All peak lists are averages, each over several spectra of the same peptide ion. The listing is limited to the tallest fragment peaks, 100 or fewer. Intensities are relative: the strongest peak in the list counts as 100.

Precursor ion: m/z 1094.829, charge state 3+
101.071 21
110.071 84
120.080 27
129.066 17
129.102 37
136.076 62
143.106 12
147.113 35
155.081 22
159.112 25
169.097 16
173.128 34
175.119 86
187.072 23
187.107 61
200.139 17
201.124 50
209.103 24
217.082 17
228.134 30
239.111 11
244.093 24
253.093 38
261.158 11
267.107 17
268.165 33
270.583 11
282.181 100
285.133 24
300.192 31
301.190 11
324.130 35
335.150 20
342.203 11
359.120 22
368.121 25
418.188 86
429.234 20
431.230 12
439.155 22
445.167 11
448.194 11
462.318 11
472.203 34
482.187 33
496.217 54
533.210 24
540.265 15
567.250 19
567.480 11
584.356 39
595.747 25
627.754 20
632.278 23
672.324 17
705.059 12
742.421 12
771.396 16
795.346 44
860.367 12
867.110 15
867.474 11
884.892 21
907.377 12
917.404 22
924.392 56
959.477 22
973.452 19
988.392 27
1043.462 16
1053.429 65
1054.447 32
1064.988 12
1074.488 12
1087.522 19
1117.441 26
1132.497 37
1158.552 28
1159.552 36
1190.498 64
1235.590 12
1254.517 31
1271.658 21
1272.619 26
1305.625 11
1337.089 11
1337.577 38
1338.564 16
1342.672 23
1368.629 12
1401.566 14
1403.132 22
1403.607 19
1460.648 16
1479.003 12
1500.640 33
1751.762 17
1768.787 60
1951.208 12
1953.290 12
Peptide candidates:
  VSILDEN[Deamidated]IAHDDKPGLYFHEEYVDM[Oxidation]C[Carbamidomethyl]R (90%)
Elemental formula: C143H212N36O49S2
Monoisotopic mass: 3281.4645 Da
Bond coverage: 9 of 26
Protein match: Threonine--tRNA ligase (thrS, P0A8M3)
Stretches of unproven order: V1-S2, L4-Y17, E21-D24
Matched peaks:
110.071	immonium H
120.080	immonium F
136.076	immonium Y
159.112	a(2)
169.097	b(2)-H2O
175.119	y(1)
187.107	b(2)
268.165	internal-PGL
282.181	b(3)-H2O
300.192	b(3)
301.190	b(3) M+1
324.130	internal-AHD
335.150	y(2)
342.203	internal-ILD
368.121	internal-HDD
418.188	y(3)-CH4SO
429.234	internal-SILD
431.230	internal-PGLY
439.155	internal-AHDD
448.194	internal-YFH
482.187	y(3)
496.217	internal-HDDK
533.210	y(4)-CH4SO
595.747	y(9)-CH4SO++
627.754	y(9)++
632.278	y(5)-CH4SO
795.346	y(6)-CH4SO
867.474	b(8)-H2O
907.377	y(14)-H2O++
924.392	y(7)-CH4SO
988.392	y(7)
1053.429	y(8)-CH4SO
1054.447	y(8)-CH4SO M+1
1117.441	y(8)
1190.498	y(19)-H2O++
1254.517	y(9)
1305.625	b(12)-H2O
1337.577	y(10)-CH4SO
1338.564	y(10)-CH4SO M+1
1401.566	y(10)
1500.640	y(11)-CH4SO

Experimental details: Derived from Escherichia coli. Fragmentation = HCD.